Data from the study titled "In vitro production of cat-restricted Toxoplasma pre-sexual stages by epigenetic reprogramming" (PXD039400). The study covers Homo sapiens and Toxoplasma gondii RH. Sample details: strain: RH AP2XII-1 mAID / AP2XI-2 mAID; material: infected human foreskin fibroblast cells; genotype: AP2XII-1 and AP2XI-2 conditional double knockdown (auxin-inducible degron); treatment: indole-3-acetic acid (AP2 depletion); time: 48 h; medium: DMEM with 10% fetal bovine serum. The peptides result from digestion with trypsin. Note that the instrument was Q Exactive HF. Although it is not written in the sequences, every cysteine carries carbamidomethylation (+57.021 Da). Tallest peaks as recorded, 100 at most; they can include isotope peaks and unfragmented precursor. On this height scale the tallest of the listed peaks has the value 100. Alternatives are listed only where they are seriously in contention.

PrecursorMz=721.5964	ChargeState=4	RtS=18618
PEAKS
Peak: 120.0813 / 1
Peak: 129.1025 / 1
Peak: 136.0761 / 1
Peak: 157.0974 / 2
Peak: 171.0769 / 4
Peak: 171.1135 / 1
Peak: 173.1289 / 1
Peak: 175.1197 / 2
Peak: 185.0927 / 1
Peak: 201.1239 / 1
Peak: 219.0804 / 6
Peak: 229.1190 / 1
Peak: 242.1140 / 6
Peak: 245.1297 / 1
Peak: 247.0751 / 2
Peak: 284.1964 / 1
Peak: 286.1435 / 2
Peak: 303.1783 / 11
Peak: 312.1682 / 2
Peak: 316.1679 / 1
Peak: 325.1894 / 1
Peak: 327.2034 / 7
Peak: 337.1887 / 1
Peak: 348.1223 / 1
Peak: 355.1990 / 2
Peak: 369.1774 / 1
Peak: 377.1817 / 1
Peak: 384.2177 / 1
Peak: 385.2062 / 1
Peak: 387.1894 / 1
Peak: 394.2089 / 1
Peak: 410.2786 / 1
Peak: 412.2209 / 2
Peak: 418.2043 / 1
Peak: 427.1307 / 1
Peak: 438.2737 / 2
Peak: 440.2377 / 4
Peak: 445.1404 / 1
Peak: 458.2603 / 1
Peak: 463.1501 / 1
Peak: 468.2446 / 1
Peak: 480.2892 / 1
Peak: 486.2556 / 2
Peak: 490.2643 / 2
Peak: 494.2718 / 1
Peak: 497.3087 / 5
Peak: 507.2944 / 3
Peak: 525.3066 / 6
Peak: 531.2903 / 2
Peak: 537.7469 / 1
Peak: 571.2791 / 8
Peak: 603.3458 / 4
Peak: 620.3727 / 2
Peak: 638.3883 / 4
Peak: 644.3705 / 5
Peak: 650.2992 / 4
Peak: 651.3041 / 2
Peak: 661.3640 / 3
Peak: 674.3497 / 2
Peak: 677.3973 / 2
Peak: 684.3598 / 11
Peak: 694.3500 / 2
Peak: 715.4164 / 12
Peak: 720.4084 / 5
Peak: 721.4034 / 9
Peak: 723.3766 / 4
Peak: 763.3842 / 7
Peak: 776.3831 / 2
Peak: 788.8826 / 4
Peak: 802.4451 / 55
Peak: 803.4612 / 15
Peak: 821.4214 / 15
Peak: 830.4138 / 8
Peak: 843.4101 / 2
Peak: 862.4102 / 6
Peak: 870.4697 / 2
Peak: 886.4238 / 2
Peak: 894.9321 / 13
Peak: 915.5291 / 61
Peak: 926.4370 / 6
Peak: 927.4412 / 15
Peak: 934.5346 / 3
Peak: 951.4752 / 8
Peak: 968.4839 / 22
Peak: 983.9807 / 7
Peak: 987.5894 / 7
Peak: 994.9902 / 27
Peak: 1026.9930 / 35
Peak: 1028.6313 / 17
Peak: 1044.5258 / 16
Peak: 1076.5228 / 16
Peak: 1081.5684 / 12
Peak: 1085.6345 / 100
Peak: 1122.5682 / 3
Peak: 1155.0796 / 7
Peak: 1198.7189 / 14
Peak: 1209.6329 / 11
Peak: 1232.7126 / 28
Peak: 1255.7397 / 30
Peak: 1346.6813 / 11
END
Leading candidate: DMTDLGVVSLEM(+15.99)ETHQIFHLMHQR (near certain)
Modified residues: oxidation on M12
Monoisotopic mass: 2882.3514 Da
Mass error: +1.8 ppm
Explained intensity: 32%
Cleavages seen: 17 of 23
From protein: Phosphorylase family protein (BN1205_094720, A0A0F7V4E5)
Position in protein: 216-239
Precursor neutral mass: 2882.356 Da
Identified fragments:
m/z 1026.99: y16^2+
m/z 994.99: y16-64^2+
m/z 968.48: y7
m/z 1044.53: y17-64^2+
m/z 1076.52: y17^2+
m/z 821.42: y6
m/z 1081.57: y8
m/z 303.18: y2
m/z 1346.68: y10
m/z 1209.63: y9
m/z 684.36: y5
m/z 830.41: y13-64^2+
m/z 951.48: y7-17
m/z 571.28: y4
m/z 862.41: y13^2+
m/z 219.08: a2
m/z 788.88: y12^2+
m/z 440.24: y3
m/z 286.14: y4^2+
m/z 175.12: y1
m/z 247.08: b2
m/z 387.19: int TDLG
m/z 463.15: b4
m/z 445.14: b4-18
m/z 120.08: imm. F
m/z 348.12: b3
m/z 385.21: int DLGV
Probably mixed in: SPGLGLLSALLDQR (2+, m/z 720.42): b2 185.09, b3 242.11, b4 355.20, b5 412.22, y3 418.20, b6 525.31, y4 531.29, b7 638.39, y5 644.37, y7 802.45, y8 915.53, y10 1085.63, y11 1198.72, y12 1255.74